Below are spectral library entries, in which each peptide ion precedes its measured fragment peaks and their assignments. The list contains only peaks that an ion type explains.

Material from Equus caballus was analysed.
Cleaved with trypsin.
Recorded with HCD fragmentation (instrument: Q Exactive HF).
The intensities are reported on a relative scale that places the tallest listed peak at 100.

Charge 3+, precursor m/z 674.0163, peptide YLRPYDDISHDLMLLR
(175.12,38) [y1]
(449.25,16) [y7^2]
(606.82,9) [y10^2]
(645.41,11) [y5]
(668.01,9) [prec-H2O^3]
(745.87,9) [y12^2]
(760.44,30) [y6]
(897.50,12) [y7]
(923.43,33) [b7]
(967.50,100) [y8-NH3]
(1036.51,10) [b8]
(1123.56,15) [b9]
Estimated confidence: 0.99

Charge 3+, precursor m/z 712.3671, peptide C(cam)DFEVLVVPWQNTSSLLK
(159.09,26) [imm. W]
(260.20,19) [y2]
(276.07,22) [b2]
(376.19,29) [FEV internal]
(392.15,15) [DFE internal]
(412.20,35) [PWQ internal]
(423.13,25) [b3]
(460.31,12) [y4]
(489.27,9) [FEVL internal]
(491.21,22) [DFEV internal]
(547.35,13) [y5]
(552.18,49) [b4]
(587.32,79) [y10^2]
(636.85,16) [y11^2]
(648.40,18) [y6]
(651.25,75) [b5]
(714.33,13) [PWQNTS internal]
(762.44,46) [y7]
(764.32,83) [b6]
(863.40,25) [b7]
(873.47,23) [y8-NH3]
(890.49,65) [y8]
(1076.58,39) [y9]
(1077.58,48) [y9 M+1]
(1156.61,17) [y10-NH3]
(1173.63,100) [y10]
Estimated confidence: 0.99

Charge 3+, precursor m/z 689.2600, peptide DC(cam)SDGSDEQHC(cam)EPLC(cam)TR
(175.12,14) [y1]
(248.07,14) [a2]
(276.06,39) [b2]
(536.74,10) [y8^2]
(646.33,32) [y5]
(656.29,11) [y10-H2O^2]
(722.80,13) [y11^2]
(766.32,21) [y12^2]
(775.38,16) [y6]
(794.83,43) [y13^2]
(852.35,50) [y14^2]
(886.85,18) [y15-H2O^2]
(895.86,100) [y15^2]
(935.41,26) [y7]
(1072.47,18) [y8]
Estimated confidence: 0.99

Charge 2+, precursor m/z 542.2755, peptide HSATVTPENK
(129.10,55) [y1-H2O]
(130.09,14) [y1-NH3]
(147.11,24) [y1]
(197.10,14) [a2]
(225.10,83) [b2]
(227.10,16) [PE internal]
(244.13,23) [y2-NH3]
(261.16,69) [y2]
(296.13,16) [b3]
(341.14,13) [PEN internal]
(379.17,12) [b4-H2O]
(397.18,13) [b4]
(469.24,14) [y4-H2O]
(470.22,23) [y4-NH3]
(478.24,18) [b5-H2O]
(487.25,93) [y4]
(496.25,17) [b5]
(533.27,67) [prec-H2O^2]
(533.77,100) [prec-NH3^2]
(579.29,51) [b6-H2O]
(588.30,23) [y5]
(597.30,48) [b6]
(788.41,12) [y7]
(795.40,19) [a8]
(805.38,14) [b8-H2O]
(823.40,16) [b8]
(859.45,38) [y8]
(946.49,48) [y9]
Estimated confidence: 0.99

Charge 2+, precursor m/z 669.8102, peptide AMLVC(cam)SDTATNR
(175.09,26) [a2]
(175.12,5) [y1]
(185.16,14) [LV-CO internal]
(203.08,60) [b2]
(213.16,6) [LV internal]
(289.16,3) [y2]
(316.17,40) [b3]
(387.24,3) [a4]
(390.21,4) [y3]
(415.24,4) [b4]
(461.25,6) [y4]
(462.70,7) [y8^2]
(562.29,19) [y5]
(677.32,12) [y6]
(746.34,2) [y7-H2O]
(764.35,34) [y7]
(906.38,3) [y8-H2O]
(907.36,6) [y8-NH3]
(924.38,100) [y8]
(1023.45,38) [y9]
(1136.53,17) [y10]
Estimated confidence: 0.99